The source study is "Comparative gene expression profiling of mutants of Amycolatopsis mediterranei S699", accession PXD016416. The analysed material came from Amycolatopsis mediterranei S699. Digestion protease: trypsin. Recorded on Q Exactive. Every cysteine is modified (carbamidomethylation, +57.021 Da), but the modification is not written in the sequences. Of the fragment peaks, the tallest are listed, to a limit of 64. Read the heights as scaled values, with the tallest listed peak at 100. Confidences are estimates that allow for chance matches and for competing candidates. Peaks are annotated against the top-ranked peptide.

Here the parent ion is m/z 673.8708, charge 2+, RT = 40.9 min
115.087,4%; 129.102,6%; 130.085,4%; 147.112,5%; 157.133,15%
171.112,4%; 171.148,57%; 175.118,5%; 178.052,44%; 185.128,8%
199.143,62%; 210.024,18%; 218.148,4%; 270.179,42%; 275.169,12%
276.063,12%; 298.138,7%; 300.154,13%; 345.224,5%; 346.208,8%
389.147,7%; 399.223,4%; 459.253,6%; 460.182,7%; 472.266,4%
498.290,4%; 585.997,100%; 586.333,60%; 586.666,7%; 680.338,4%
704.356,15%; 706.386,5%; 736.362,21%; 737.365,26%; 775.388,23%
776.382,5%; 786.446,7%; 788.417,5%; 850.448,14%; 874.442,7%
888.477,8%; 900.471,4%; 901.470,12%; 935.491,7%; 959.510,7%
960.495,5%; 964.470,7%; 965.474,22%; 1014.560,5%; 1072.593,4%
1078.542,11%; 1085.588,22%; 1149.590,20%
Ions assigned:
129.10	y1-H2O
130.09	y1-NH3
147.11	y1
171.15	a2
199.14	b2
218.15	y2
270.18	b3
275.17	y3
300.15	int. ALD
346.21	y4
399.22	int. VALD
498.29	b5
736.36	y8
900.47	y10-CH4SO
964.47	y10
Best hit: VVALDLGSM[+15.9949]VAGAK
ID confidence: confident
Mods: oxidation on M9
Chemical formula: C58H103N15O19S
Calculated monoisotopic mass: 1345.7275 Da
Share of listed intensity explained: 32%
Backbone bonds with an ion: 9 of 13
From protein: Chaperone protein ClpB (clpB, A0A9R0P8C6)
Order not fixed by the main ion series: G7-V10